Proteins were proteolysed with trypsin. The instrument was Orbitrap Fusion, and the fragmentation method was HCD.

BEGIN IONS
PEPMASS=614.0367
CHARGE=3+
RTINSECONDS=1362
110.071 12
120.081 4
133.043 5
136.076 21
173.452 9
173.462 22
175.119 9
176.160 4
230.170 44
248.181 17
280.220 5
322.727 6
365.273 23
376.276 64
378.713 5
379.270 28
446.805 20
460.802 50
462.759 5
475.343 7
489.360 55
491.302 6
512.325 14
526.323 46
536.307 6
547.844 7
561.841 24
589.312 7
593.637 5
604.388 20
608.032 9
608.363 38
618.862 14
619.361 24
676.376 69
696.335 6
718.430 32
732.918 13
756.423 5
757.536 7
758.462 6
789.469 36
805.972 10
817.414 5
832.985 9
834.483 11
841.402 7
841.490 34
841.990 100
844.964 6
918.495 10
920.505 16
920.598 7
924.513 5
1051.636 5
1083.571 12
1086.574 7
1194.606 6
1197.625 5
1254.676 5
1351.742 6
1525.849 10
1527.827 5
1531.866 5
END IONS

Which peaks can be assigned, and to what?
136.076 -> imm. Y, 230.170 -> whole tag, 322.727 -> b2(2+), 376.276 -> y1, 379.270 -> b3(2+), 460.802 -> b4(2+), 489.360 -> y2, 526.323 -> b5(2+), 561.841 -> b6(2+), 604.388 -> y3, 608.032 -> precursor-H2O(3+), 608.363 -> precursor-NH3(3+), 618.862 -> b7(2+), 676.376 -> b8(2+), 718.430 -> y4, 732.918 -> b9(2+), 757.536 -> b3, 789.469 -> y5, 920.505 -> y6, 920.598 -> b4, 1051.636 -> b5, 1083.571 -> y7, 1351.742 -> b8

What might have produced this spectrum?
(+229.16)-K(+229.16)GLYMANDLK(+229.16) (99%)

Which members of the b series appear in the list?
b2, b3, b4, b5, b6, b7, b8 and b9.

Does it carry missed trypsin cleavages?
The peptide has 1, after K1.

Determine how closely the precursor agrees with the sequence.
By calculation the m/z is 614.0372, which means an error of -0.8 ppm.

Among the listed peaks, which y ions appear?
y1, y2, y3, y4, y5, y6 and y7.